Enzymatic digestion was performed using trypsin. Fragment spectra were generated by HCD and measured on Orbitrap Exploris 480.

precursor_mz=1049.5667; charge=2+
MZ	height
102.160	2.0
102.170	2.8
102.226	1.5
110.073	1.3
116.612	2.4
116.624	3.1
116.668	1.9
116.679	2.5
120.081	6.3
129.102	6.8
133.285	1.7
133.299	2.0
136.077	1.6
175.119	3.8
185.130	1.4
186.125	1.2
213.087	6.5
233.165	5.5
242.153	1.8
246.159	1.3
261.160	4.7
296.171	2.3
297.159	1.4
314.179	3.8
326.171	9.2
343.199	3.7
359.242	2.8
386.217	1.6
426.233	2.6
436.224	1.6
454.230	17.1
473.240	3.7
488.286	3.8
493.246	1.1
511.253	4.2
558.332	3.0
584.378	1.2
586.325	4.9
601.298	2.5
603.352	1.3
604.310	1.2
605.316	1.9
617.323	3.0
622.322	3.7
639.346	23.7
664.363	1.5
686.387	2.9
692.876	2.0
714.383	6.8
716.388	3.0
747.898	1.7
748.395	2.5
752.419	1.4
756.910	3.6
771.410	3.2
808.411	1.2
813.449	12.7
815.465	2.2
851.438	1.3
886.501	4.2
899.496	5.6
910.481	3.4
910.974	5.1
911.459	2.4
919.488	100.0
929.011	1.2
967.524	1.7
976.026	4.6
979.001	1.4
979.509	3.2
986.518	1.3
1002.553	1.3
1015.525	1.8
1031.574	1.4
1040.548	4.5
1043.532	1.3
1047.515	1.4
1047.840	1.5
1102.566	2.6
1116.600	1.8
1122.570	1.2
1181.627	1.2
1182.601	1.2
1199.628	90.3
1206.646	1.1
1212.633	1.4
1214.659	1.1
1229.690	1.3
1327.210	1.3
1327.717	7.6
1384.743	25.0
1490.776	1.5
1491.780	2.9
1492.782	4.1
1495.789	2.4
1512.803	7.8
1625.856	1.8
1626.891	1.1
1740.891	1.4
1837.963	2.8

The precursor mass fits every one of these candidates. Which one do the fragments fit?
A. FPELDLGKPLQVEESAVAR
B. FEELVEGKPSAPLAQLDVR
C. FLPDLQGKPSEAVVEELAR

Answer: C
Compare the matched b and y ions: 3 for A, 2 for B and 29 for C.

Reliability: 99%
Fragment annotation:
120.081	immonium F
175.119	y1
185.130	LA internal
186.125	GK internal
213.087	PD internal
233.165	a2
246.159	y2
261.160	b2
326.171	LPD internal
359.242	y3
454.230	PDLQ internal
473.240	b4
488.286	y4
511.253	PDLQG internal
558.332	a5
586.325	b5
617.323	y5
639.346	PDLQGK internal
664.363	y12^2
686.387	a6
692.876	y13^2
714.383	b6
716.388	y6
747.898	y14-18^2
748.395	y14-17^2
756.910	y14^2
771.410	b7
813.449	y15^2
815.465	y7
886.501	y8
899.496	b8
910.481	y17-18^2
910.974	y17-17^2
919.488	y17^2
967.524	y18-17^2
976.026	y18^2
979.509	b9-17
1015.525	y9
1040.548	parent-18^2
1102.566	y10
1181.627	y11-18
1182.601	y11-17
1199.628	y11
1212.633	b11
1327.717	y12
1384.743	y13
1495.789	y14-17
1512.803	y14
1740.891	y16
1837.963	y17